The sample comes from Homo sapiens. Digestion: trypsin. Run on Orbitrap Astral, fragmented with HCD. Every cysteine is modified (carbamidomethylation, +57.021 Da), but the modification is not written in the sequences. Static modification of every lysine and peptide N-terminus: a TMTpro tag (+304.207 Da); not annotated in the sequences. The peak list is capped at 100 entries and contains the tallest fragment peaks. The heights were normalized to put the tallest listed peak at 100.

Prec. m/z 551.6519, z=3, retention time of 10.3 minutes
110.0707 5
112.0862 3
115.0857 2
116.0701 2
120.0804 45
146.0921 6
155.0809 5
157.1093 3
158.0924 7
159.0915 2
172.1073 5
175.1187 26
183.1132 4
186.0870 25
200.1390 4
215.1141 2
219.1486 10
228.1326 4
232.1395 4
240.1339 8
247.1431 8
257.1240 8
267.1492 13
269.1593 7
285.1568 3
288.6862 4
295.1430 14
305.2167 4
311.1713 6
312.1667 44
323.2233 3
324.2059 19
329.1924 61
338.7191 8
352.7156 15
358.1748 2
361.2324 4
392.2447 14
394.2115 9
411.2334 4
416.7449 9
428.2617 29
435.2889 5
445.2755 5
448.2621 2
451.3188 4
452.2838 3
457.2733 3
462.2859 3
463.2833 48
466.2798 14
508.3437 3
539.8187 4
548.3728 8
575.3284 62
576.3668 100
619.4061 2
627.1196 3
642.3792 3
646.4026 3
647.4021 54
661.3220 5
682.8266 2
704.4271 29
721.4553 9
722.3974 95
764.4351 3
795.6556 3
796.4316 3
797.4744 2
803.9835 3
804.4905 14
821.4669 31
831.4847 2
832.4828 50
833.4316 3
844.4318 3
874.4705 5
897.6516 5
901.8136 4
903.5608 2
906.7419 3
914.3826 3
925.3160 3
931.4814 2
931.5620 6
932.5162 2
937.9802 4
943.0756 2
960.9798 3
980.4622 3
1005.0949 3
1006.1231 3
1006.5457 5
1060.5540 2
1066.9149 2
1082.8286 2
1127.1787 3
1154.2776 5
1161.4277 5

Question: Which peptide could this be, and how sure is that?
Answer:
1) SALAGQVFFVPGR (confidence 99%)

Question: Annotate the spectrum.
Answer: {"112.0862": "immonium R-NH3", "120.0804": "immonium F", "155.0809": "int PG", "157.1093": "y(1)-H2O", "158.0924": "y(1)-NH3", "175.1187": "y(1)", "186.0870": "int GQ", "200.1390": "int QV-CO", "215.1141": "y(2)-NH3", "219.1486": "int VF-CO", "228.1326": "int QV", "232.1395": "y(2)", "247.1431": "int VF", "257.1240": "int AGQ", "267.1492": "int FF-CO", "285.1568": "int GQV", "295.1430": "int FF", "305.2167": "whole tag", "312.1667": "y(3)-NH3", "329.1924": "y(3)", "392.2447": "b(1)", "394.2115": "int VFF", "411.2334": "y(7)^2", "428.2617": "y(4)", "435.2889": "a(2)", "445.2755": "b(2)-H2O", "463.2833": "b(2)", "548.3728": "a(3)", "575.3284": "y(5)", "576.3668": "b(3)", "619.4061": "a(4)", "647.4021": "b(4)", "704.4271": "b(5)", "722.3974": "y(6)", "804.4905": "a(6)", "821.4669": "y(7)", "832.4828": "b(6)", "1006.5457": "y(9)", "1060.5540": "y(10)-NH3"}

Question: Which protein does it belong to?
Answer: Hyaluronan and proteoglycan link protein 2 (HAPLN2, Q9GZV7), residues 243 to 255.

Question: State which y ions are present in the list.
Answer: y1, y2, y3, y4, y5, y6, y7 and y9.